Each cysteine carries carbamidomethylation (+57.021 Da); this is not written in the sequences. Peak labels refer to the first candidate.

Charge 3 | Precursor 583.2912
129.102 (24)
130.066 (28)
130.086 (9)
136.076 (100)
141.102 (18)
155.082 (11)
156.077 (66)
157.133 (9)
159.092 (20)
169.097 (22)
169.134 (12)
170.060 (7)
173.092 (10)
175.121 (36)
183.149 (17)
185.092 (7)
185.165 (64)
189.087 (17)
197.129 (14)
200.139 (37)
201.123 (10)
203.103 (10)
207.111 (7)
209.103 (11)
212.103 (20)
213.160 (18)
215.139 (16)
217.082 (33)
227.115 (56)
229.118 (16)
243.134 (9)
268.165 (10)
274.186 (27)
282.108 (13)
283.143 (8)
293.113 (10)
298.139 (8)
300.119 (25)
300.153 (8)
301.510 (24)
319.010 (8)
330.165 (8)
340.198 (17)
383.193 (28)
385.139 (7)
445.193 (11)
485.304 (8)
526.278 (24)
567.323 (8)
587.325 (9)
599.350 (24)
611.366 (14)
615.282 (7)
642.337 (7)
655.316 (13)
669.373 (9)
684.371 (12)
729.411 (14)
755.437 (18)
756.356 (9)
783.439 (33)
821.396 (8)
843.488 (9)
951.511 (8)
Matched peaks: 136.076 = imm(Y), 156.077 = y1, 185.165 = a2, 227.115 = y2, 526.278 = y4, 159.092 = imm(W), 213.160 = b2, 340.198 = y3, 655.316 = y5, 445.193 = int(SEID), 209.103 = y2-H2O, 300.153 = int(IDA), 330.165 = int(SEI)
Best match: IVSEIDAYTTEWLAH (99%)
Theoretical neutral mass: 1746.8465 Da
Error: +3.0 ppm
Bond coverage: 6 of 14
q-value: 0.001
Order taken from the database: I1-V2, S3-T10

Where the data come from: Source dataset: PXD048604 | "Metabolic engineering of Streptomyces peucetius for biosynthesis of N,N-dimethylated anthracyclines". Species sampled: Streptomyces peucetius subsp. caesius. Peptides were produced with trypsin as the protease. Spectra from Q Exactive HF, fragmentation method HCD.